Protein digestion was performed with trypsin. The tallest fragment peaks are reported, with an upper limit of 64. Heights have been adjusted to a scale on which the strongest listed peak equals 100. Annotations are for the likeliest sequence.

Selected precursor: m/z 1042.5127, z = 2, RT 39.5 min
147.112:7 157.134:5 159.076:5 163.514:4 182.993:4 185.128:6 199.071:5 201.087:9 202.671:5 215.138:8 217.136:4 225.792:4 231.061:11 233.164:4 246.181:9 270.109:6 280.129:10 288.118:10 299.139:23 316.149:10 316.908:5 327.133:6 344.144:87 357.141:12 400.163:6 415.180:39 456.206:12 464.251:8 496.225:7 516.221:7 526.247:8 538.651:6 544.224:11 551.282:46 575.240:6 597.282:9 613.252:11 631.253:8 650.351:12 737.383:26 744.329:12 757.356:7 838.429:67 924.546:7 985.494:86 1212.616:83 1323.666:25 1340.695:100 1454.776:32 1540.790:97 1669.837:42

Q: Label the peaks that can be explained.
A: 147.112 y1+ | 157.134 internal-LA-CO | 185.128 internal-LA | 201.087 internal-AE | 231.061 b2+ | 246.181 y2+ | 270.109 internal-AES-H2O | 288.118 internal-AES | 316.149 a3+ | 344.144 b3+ | 415.180 b4+ | 464.251 y4+ | 544.224 b5+ | 551.282 y5+ | 613.252 b6-H2O+ | 631.253 b6+ | 650.351 y6+ | 737.383 y7+ | 744.329 b7+ | 838.429 y8+ | 985.494 y9+ | 1212.616 y11+ | 1323.666 y12-NH3+ | 1340.695 y12+ | 1540.790 y14+ | 1669.837 y15+

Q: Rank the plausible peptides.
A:
- DDLAESLQNLFTSVSSMVK (confidence 0.99)